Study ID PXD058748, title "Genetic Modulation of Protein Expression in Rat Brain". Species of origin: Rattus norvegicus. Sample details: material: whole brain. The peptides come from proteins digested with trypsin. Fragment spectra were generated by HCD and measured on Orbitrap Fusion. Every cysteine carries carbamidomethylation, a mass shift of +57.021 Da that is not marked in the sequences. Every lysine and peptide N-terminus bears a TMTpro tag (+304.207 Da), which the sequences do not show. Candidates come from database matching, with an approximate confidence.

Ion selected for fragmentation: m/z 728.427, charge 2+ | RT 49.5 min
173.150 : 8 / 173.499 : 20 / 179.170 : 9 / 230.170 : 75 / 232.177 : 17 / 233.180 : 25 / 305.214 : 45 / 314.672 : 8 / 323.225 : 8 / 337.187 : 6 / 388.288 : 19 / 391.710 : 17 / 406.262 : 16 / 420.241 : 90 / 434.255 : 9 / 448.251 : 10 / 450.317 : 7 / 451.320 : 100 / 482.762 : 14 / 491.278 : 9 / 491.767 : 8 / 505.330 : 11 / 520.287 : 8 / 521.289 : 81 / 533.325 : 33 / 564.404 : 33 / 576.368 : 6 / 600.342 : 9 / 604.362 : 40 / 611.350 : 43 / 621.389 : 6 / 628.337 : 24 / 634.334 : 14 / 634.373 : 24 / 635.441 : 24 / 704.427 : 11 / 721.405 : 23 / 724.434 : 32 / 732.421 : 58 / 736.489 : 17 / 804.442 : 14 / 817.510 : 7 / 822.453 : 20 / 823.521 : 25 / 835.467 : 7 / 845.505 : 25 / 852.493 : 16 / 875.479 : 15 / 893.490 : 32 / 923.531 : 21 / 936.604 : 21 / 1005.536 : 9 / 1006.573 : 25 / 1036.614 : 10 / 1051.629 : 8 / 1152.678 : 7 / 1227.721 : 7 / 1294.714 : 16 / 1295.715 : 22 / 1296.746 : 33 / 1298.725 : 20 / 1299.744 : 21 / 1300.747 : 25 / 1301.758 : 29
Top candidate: DIAQLCK
Probability: 0.99
Other contenders: none in contention
PTMs: only the fixed ones; Chemical formula: C51[13C]14H112N12[15N]4O18S; Share of listed intensity explained: 39%; Bond coverage: 6 of 6; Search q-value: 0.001; Protein: Regulator of microtubule dynamics protein 1 (Rmdn1, Q4G069); Residues: 127-133; Neutral mass: 1454.839 Da
Labelled peaks: 451.320 y1; 420.241 b1; 732.421 b4; 305.214 whole tag; 611.350 y2; 604.362 b3; 533.325 b2; 724.434 y3; 845.505 b5; 923.531 y5; 852.493 y4; 704.427 a4; 505.330 a2; 1036.614 y6; 1005.536 b6; 835.467 y4-NH3; 817.510 a5; 576.368 a3
Apparently also in the isolation window: TDISTALK (2+, m/z 728.95): 521.289 b2; 564.404 y2; 634.373 b3; 635.441 y3; 721.405 b4; 736.489 y4; 822.453 b5; 823.521 y5; 893.490 b6; 936.604 y6; 1006.573 b7; 1051.629 y7